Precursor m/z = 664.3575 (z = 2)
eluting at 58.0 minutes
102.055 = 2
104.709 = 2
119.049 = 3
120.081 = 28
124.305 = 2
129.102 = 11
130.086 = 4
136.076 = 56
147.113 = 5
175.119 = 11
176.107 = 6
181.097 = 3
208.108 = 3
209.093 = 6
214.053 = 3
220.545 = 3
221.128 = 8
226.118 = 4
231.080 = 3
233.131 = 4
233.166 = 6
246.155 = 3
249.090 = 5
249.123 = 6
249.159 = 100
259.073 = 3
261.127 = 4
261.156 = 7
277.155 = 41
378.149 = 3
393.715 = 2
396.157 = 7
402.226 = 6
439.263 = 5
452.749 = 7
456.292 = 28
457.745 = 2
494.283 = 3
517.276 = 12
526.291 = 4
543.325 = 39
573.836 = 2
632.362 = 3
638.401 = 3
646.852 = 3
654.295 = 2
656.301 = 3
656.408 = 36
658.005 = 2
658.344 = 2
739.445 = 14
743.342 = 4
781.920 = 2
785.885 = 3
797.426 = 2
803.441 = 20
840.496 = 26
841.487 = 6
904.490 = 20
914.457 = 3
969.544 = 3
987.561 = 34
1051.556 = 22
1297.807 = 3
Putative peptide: YIFTM(+15.99)LSPLAR (99%)
Modified residues: oxidation on M5 | Elemental formula: C62H98N14O16S | Theoretical neutral mass: 1326.7006 Da | Intensity explained: 83% | Cleavages seen: 8 of 10 | Source protein: DNA topoisomerase 2-alpha (Top2a, Q01320) | Position in protein: 804-814 | Protein's organism: Mus musculus | Order not shown by the fragments: Y1-I2, P8-L9
Assigned peaks:
102.055 = 2 "unassigned"
104.709 = 2 "unassigned"
119.049 = 3 "unassigned"
120.081 = 28 "immonium F"
124.305 = 2 "unassigned"
129.102 = 11 "unassigned"
130.086 = 4 "unassigned"
136.076 = 56 "immonium Y"
147.113 = 5 "unassigned"
175.119 = 11 "y1"
176.107 = 6 "unassigned"
181.097 = 3 "unassigned"
208.108 = 3 "unassigned"
209.093 = 6 "unassigned"
214.053 = 3 "unassigned"
220.545 = 3 "unassigned"
221.128 = 8 "int FT-28"
226.118 = 4 "unassigned"
231.080 = 3 "int TM(+15.99)-18"
233.131 = 4 "int M(+15.99)L-28"
233.166 = 6 "unassigned"
246.155 = 3 "y2"
249.090 = 5 "int TM(+15.99)"
249.123 = 6 "int FT"
249.159 = 100 "a2"
259.073 = 3 "unassigned"
261.127 = 4 "int M(+15.99)L"
261.156 = 7 "unassigned"
277.155 = 41 "b2"
378.149 = 3 "int FTM(+15.99)-18"
393.715 = 2 "y7-17(2+)"
396.157 = 7 "int FTM(+15.99)"
402.226 = 6 "y7(2+)"
439.263 = 5 "y4-17"
452.749 = 7 "y8(2+)"
456.292 = 28 "y4"
457.745 = 2 "unassigned"
494.283 = 3 "y9-64(2+)"
517.276 = 12 "y9-18(2+)"
526.291 = 4 "y9(2+)"
543.325 = 39 "y5"
573.836 = 2 "unassigned"
632.362 = 3 "unassigned"
638.401 = 3 "y6-18"
646.852 = 3 "unassigned"
654.295 = 2 "b5-18"
656.301 = 3 "unassigned"
656.408 = 36 "y6"
658.005 = 2 "unassigned"
658.344 = 2 "unassigned"
739.445 = 14 "y7-64"
743.342 = 4 "unassigned"
781.920 = 2 "unassigned"
785.885 = 3 "unassigned"
797.426 = 2 "unassigned"
803.441 = 20 "y7"
840.496 = 26 "y8-64"
841.487 = 6 "unassigned"
904.490 = 20 "y8"
914.457 = 3 "unassigned"
969.544 = 3 "unassigned"
987.561 = 34 "y9-64"
1051.556 = 22 "y9"
1297.807 = 3 "unassigned"

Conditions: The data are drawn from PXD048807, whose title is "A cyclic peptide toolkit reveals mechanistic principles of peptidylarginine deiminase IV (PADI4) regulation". The analysed material came from Mus musculus. Sample conditions: strain: E14 mouse embryonic stem cells; material: cell lysate; genotype: stable expression of human PADI4; extract: cyclic peptide pull-down. Protease: trypsin. Data were collected with HCD fragmentation on Q Exactive.